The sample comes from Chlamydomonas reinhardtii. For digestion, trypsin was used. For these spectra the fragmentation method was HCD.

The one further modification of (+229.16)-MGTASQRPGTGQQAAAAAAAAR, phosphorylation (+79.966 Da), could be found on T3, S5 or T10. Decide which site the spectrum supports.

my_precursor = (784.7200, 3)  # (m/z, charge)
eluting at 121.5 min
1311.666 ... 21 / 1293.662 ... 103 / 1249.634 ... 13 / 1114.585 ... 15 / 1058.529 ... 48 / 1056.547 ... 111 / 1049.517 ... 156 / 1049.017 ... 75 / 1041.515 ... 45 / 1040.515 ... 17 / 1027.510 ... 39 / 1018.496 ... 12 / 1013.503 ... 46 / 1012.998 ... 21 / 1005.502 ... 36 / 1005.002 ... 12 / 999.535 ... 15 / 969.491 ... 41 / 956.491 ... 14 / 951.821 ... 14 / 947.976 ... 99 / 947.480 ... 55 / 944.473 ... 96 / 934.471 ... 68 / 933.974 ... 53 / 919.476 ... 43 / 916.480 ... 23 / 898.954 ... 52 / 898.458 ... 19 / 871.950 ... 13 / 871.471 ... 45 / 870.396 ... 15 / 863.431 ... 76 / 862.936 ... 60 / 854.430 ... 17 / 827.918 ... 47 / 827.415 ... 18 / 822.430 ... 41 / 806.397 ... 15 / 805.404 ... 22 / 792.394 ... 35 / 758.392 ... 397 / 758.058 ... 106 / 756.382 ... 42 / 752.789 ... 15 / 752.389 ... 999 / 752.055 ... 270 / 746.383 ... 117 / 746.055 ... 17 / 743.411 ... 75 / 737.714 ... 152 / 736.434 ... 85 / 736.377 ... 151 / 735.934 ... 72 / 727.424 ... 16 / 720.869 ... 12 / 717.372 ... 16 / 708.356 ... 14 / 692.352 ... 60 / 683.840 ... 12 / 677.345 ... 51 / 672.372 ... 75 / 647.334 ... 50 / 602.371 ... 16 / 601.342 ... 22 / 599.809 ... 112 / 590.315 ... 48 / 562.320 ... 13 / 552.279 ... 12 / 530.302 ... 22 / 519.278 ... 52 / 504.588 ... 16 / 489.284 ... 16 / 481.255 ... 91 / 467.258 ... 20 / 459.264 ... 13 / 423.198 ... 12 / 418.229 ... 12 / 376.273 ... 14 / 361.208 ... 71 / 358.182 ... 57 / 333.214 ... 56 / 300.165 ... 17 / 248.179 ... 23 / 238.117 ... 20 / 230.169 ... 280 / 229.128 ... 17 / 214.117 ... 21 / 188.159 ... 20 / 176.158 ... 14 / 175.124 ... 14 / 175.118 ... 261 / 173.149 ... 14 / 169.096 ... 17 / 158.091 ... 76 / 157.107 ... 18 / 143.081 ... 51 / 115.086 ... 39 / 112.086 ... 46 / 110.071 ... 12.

It sits on T10: (+229.16)-MGTASQRPGT(+79.97)GQQAAAAAAAAR. Judged by b7(2+) at 481.255, b5 at 677.345 and b6 at 805.404, the fit is to T10 and not to S5. b7(2+) at 481.255, b3 at 519.278 and b5 at 677.345 will fit T10 but will not fit T3.

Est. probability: 99%
Matched peaks: cleaved tag = 230.169, precursor-H3PO4(3+) = 752.055, y1 = 175.118, b10-H3PO4(2+) = 599.809, y12 = 1056.547, y15-H3PO4 = 1293.662, y21-H3PO4(2+) isotope = 947.976, b7-NH3 = 944.473, b7(2+) = 481.255, b16-H3PO4(2+) isotope = 863.431, y1-NH3 = 158.091, y9 = 743.411, y8 = 672.372, b1 = 361.208, b18-H3PO4(2+) isotope = 934.471, b16-H3PO4(2+) = 862.936, b12-H3PO4(2+) = 692.352, a1 = 333.214, y21-H3PO4(2+) = 947.480, b18-H3PO4(2+) = 933.974, b3 = 519.278, b5 = 677.345, y15-H3PO4(2+) = 647.334, b4 = 590.315, Imm-R-NH3 = 112.086, y10 = 871.471, b8-NH3 = 1041.515, b13-H3PO4(2+) = 756.382, b19-H3PO4(2+) = 969.491, y7 = 601.342, y6 = 530.302, b6 = 805.404, internal-AAA = 214.117, b17-H3PO4(2+) = 898.458, b15-H3PO4(2+) = 827.415, y1-H2O = 157.107, y2-NH3 = 229.128, y3-NH3 = 300.165, b21-H3PO4(2+) = 1040.515, y11 = 999.535, y5 = 459.264, a4 = 562.320, b20-H3PO4(2+) = 1005.002, b2 = 418.229